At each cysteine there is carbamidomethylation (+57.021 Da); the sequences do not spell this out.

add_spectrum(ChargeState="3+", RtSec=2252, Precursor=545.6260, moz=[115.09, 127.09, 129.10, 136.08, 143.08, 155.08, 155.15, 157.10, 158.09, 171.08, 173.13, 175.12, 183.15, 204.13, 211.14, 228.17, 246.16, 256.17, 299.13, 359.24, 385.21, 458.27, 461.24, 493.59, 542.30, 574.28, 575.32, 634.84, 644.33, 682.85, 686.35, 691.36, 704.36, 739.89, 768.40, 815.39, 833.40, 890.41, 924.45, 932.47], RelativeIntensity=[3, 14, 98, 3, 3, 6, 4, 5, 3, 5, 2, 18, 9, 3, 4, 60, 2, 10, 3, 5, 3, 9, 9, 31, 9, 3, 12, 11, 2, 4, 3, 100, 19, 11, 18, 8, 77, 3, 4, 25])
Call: VGPP(+15.99)GQP(+15.99)GLRGEP(+15.99)GIR (moderate)
Identified fragments: 175.12 (y1), 458.27 (y4), 644.33 (y6), 542.30 (y10++), 634.84 (y12++), 691.36 (y13++), 461.24 (y13+++), 739.89 (y14++), 493.59 (y14+++), 768.40 (y15++), 157.10 (b2), 158.09 (y1-NH3), 682.85 (y13-NH3++), 129.10 (a2), 127.09 (int. GP-CO), 143.08 (int. P(+15.99)G-CO), 155.08 (int. GP), 171.08 (int. P(+15.99)G), 299.13 (int. P(+15.99)GQ)

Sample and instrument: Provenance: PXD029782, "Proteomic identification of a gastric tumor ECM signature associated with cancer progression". The origin of the sample is Homo sapiens. Conditions of this sample: material: normal distant gastric mucosa ECM (decellularized); clinical group: gastric adenocarcinoma patient. The protein sample was treated with trypsin for digestion. Acquisition: HCD on Q Exactive.